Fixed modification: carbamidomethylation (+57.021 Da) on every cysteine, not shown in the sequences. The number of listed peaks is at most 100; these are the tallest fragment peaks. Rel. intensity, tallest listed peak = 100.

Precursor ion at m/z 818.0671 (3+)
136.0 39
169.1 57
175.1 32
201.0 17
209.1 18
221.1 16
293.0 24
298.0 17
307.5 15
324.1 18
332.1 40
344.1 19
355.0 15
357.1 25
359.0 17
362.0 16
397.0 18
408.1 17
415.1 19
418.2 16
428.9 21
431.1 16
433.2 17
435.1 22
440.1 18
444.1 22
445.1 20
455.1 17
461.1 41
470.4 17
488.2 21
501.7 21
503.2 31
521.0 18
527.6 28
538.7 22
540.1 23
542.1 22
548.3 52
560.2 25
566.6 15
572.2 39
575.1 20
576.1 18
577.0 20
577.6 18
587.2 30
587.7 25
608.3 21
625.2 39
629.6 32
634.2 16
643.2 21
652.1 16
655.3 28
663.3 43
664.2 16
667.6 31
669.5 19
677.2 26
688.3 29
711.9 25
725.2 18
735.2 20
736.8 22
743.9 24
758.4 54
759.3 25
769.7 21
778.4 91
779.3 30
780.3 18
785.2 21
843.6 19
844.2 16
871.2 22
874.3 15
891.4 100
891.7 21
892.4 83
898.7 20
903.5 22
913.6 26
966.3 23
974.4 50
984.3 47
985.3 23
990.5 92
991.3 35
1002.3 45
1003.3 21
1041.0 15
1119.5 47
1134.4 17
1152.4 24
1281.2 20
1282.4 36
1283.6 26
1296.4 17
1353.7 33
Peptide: EGQKDEDSLPAYEVLDDILFR
Assignment confidence: 99%
Other contenders: -
Modifications: none; Formula: C108H166N26O39; Theoretical neutral mass: 2451.1805 Da; Share of listed intensity explained: 35%; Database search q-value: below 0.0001; From protein: Glutamine-dependent NAD(+) synthetase (nadE, Q113T9); Position in protein: 500-520; Protein's organism: Trichodesmium erythraeum; Measured neutral mass: 2451.179 Da
Assignments:
- 136.0: immonium Y
- 175.1: y(1)
- 298.0: b(3)-NH3
- 332.1: y(5)++
- 344.1: b(6)++
- 415.1: a(4)
- 418.2: y(3)-NH3
- 435.1: y(3)
- 501.7: b(9)++
- 548.3: y(4)
- 663.3: y(5)
- 664.2: y(5) iso1
- 667.6: b(12)++
- 778.4: y(6)
- 779.3: y(6) iso1
- 785.2: b(7)-NH3
- 891.4: y(7)
- 974.4: a(9)
- 984.3: b(9)-H2O
- 990.5: y(8)
- 1002.3: b(9)
- 1003.3: b(9) iso1
- 1119.5: y(9)
- 1353.7: y(11)

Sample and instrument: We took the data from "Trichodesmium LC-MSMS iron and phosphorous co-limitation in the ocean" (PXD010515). In terms of species, the sample is from Trichodesmium erythraeum IMS101. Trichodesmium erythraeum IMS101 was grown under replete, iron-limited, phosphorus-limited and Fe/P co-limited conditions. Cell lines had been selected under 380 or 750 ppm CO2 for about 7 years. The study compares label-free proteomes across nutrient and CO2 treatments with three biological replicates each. Recorded for this sample: strain: IMS101. Cleaved with trypsin. Measurements were performed with Orbitrap Fusion as the instrument. Expect fragment mass errors of up to 0.5 m/z.